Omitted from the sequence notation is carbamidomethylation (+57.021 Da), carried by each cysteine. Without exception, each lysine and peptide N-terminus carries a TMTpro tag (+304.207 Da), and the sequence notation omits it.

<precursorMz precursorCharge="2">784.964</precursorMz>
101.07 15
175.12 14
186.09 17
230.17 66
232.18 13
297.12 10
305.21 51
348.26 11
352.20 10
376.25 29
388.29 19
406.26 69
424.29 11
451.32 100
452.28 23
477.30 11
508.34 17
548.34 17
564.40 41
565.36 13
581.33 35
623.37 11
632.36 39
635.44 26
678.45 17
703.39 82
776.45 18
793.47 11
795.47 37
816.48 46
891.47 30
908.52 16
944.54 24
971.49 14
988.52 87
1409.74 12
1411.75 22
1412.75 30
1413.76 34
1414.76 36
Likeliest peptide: ATALDDLNK
Match confidence: almost certain
Modifications: only the fixed ones
Formula: C56[13C]14H119N13[15N]4O22
Share of listed intensity explained: 26%
Bonds covered: 7 of 8
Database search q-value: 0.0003
Observed mass: 1567.913 Da
Labelled peaks: 305.21 [tag ion], 348.26 [a1], 376.25 [b1], 451.32 [y1], 477.30 [b2], 548.34 [b3], 565.36 [y2], 678.45 [y3], 776.45 [b5], 793.47 [y4], 891.47 [b6]

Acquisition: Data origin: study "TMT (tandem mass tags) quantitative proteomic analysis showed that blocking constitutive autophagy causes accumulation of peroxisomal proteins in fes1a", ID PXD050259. Origin (species): Arabidopsis thaliana. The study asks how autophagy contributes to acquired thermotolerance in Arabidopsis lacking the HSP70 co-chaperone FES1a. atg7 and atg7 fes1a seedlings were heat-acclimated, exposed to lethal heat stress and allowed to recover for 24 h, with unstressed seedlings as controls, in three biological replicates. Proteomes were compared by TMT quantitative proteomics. Experimental condition: material: seedlings; medium: MS solid medium. Proteins were proteolysed with trypsin. Recorded with HCD fragmentation (instrument: Q Exactive HF).